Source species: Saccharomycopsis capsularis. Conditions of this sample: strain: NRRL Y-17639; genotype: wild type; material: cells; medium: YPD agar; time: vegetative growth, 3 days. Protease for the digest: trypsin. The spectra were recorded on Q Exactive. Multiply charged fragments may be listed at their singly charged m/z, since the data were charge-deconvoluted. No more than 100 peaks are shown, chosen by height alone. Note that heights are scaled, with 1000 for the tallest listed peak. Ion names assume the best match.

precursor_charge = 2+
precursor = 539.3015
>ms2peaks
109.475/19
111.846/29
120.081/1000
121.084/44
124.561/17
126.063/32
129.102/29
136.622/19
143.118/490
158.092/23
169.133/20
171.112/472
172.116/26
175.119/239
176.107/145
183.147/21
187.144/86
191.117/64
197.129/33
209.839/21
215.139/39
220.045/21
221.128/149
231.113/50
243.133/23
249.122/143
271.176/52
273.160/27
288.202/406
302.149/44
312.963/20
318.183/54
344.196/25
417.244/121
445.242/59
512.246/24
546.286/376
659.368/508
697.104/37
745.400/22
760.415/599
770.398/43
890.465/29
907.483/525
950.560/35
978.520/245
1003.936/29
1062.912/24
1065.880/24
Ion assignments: 175.12 is y1+; 288.20 is y2+; 417.24 is y3+; 546.29 is y4+; 659.37 is y5+; 760.42 is y6+; 907.48 is y7+; 978.52 is y8+; 171.11 is b2+; 318.18 is b3+; 158.09 is y1-NH3+; 271.18 is y2-NH3+; 890.47 is y7-NH3+; 445.24 is y7-H2O++; 143.12 is a2+; 187.14 is internal TI-CO; 197.13 is internal TI-H2O; 215.14 is internal TI; 221.13 is internal FT-CO; 231.11 is internal FT-H2O; 243.13 is internal IE; 249.12 is internal FT; 120.08 is Imm-F; 121.08 is Imm-F 13C; 172.12 is b2+ 13C
Putative IDs:
* VAFTIEEIR (0.99)
Mods: none | Formula: C49H80N12O15 | Matched intensity: 88% | Cleavages seen: 8 of 8 | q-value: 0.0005 | Residues the ladder does not order: none